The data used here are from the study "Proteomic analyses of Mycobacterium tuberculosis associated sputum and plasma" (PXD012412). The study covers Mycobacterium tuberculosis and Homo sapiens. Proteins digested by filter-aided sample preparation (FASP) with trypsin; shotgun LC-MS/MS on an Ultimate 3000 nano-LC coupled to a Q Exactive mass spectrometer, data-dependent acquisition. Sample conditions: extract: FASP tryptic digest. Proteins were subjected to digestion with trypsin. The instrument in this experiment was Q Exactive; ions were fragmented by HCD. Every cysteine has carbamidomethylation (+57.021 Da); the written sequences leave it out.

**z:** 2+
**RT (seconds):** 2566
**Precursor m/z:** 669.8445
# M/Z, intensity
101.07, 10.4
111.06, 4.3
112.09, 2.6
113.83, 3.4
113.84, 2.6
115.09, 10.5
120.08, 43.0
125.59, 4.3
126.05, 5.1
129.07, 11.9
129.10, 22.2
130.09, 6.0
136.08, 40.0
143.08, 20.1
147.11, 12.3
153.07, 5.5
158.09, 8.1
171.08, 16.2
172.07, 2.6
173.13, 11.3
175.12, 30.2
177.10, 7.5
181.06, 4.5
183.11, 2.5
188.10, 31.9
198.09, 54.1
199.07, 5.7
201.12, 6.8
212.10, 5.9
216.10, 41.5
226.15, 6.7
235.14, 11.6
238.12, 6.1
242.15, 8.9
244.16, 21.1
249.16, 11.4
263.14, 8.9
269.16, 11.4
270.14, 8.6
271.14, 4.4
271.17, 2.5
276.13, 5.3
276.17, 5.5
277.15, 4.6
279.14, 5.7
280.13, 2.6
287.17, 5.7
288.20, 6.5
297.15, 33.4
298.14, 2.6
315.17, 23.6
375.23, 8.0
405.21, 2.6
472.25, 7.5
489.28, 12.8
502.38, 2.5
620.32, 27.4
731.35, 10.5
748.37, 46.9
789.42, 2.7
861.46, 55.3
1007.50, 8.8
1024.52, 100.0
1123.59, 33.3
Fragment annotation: 175.12 y1 +R | 288.20 y2 +L | 375.23 y3 +S | 489.28 y4 +N | 620.32 y5 +M | 748.37 y6 +Q | 861.46 y7 +L | 1024.52 y8 +Y | 1123.59 y9 +V | 216.10 b2 +NT | 315.17 b3 +V | 158.09 y1-NH3 | 271.17 y2-NH3 | 472.25 y4-NH3 | 731.35 y6-NH3 | 1007.50 y8-NH3 | 198.09 b2-H2O | 199.07 b2-NH3 | 297.15 b3-H2O | 298.14 b3-NH3 | 188.10 a2 | 287.17 a3 | 173.13 TV-CO internal | 183.11 TV-H2O internal | 201.12 TV internal | 235.14 VY-CO internal | 242.15 LQ internal | 249.16 YL-CO internal | 263.14 VY internal | 277.15 YL internal | 405.21 YLQ internal | 101.07 Imm-Q | 112.09 Imm-R-NH3 | 136.08 Imm-Y
Best match: NTVYLQMNSLR (prob. 99%)
Modified residues: none; Formula: C57H95N17O18S; Monoisotopic mass: 1337.6762 Da; Mass error: -1.3 ppm; Share of listed intensity explained: 71%; Bonds covered: 9 of 10; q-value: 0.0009; Protein: Immunoglobulin alpha-2 heavy chain (P0DOX2); Position in protein: 76-86; Organism: Homo sapiens; Residues whose order the peaks leave open: N1-T2